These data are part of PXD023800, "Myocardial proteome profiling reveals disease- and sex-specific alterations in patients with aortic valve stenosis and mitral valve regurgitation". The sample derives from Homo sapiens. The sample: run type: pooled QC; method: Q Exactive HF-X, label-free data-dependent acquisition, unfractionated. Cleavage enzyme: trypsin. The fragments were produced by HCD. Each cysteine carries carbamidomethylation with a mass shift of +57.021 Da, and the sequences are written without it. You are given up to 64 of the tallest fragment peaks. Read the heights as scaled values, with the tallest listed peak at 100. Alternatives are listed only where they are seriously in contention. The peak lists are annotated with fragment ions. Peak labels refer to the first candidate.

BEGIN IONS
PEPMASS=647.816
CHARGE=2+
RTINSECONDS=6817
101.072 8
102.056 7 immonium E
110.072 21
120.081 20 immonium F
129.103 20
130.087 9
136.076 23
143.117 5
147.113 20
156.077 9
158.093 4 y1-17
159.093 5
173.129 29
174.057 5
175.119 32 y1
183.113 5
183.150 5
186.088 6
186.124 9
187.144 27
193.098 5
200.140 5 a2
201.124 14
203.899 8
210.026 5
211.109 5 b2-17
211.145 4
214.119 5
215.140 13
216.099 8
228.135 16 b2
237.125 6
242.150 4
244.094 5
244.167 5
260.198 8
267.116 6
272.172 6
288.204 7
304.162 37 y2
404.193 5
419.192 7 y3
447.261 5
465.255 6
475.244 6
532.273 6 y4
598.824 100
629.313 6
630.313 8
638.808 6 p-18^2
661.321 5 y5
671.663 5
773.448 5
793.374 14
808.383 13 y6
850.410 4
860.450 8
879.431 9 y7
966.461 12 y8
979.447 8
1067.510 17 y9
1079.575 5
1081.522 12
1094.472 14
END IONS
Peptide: INTSAFELN(+0.98)ER, probability 0.99
PTMs: deamidation on N9 | Chemical formula: C55H87N15O21 | Monoisotopic mass: 1293.6201 Da | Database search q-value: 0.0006 | From protein: Titin (TTN, Q8WZ42) | Species: Homo sapiens | Neutral mass: 1293.617 Da | Order not shown by the fragments: I1-N2